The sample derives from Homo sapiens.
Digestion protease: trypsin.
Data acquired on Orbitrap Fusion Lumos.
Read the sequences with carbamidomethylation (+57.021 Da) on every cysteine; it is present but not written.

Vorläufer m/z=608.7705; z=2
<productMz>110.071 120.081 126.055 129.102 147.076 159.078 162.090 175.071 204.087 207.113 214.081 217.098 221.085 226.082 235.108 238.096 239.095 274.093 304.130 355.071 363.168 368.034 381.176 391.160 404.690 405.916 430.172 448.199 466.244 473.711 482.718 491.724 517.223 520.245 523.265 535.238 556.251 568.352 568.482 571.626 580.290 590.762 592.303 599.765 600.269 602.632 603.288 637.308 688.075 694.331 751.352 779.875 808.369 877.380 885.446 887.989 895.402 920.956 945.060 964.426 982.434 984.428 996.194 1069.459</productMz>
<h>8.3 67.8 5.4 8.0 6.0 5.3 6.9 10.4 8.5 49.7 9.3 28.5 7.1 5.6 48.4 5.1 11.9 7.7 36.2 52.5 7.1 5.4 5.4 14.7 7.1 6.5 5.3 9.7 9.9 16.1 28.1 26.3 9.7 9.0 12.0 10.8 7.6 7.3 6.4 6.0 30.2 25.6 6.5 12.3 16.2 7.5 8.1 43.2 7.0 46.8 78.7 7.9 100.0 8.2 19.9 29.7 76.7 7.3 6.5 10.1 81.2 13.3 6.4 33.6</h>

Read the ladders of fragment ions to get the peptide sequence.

Precursor m/z 608.7705 at 2+ works out to 1215.526 Da neutral mass.

Starting from water plus a proton (19.018), the y series reads from the C-terminus:
y 466.244: +447.226 = a stretch that the mass alone does not identify
y 523.265: +57.021 = G
y 580.290: +57.025 = G
y 637.308: +57.018 = G
y 694.331: +57.023 = G
y 751.352: +57.021 = G
y 808.369: +57.017 = G
y 895.402: +87.033 = S
y 982.434: +87.032 = S
y 1069.459: +87.025 = S
Taking the last y ion from MH+ leaves 147.07 = F

Reading the b ions from the N-terminus, with a proton (1.007) as the start:
b2 235.108: +234.101 = a gap that fits A + Y, or F + S, or H + P (order open)
b 964.426: +729.318 = a stretch that the mass alone does not identify
From the last b ion to the whole peptide (MH+, less water): 234.10 = a gap that fits A + Y, or F + S, or H + P (order open)

Given the precursor mass, the b ion at 964.426 and the y ion at 466.244 break bonds that are 213.13 apart: a gap that fits G + R, or N + V (order open)

These steps get as far as FSSSGGGGGG(213.13 Da)(234.10 Da), leaving the gaps open.

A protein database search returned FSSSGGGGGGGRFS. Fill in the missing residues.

Gap 213.13 -> GR (213.123)
Gap 234.10 -> FS (234.100)
The whole peptide comes to 1215.527 Da, against 1215.526 measured.

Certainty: firm
Explained peaks: y4+ = 466.244, y5+ +G = 523.265, y6+ +G = 580.290, y7+ +G = 637.308, y8+ +G = 694.331, y9+ +G = 751.352, y10+ +G = 808.369, y10++ = 404.690, y11+ +S = 895.402, y11++ = 448.199, y12+ +S = 982.434, y12++ = 491.724, y13+ +S = 1069.459, y13++ = 535.238, b2+ +FS = 235.108, b12+ = 964.426, b12++ = 482.718, b13++ +F = 556.251, y11-H2O+ = 877.380, b2-H2O+ = 217.098, b3-H2O+ = 304.130, b4-H2O+ = 391.160, b12-H2O++ = 473.711, a2+ = 207.113, p-H2O++ = 599.765, SS-CO internal = 147.076, SS internal = 175.071, immonium F = 120.081, p-H2O++ isotope = 600.269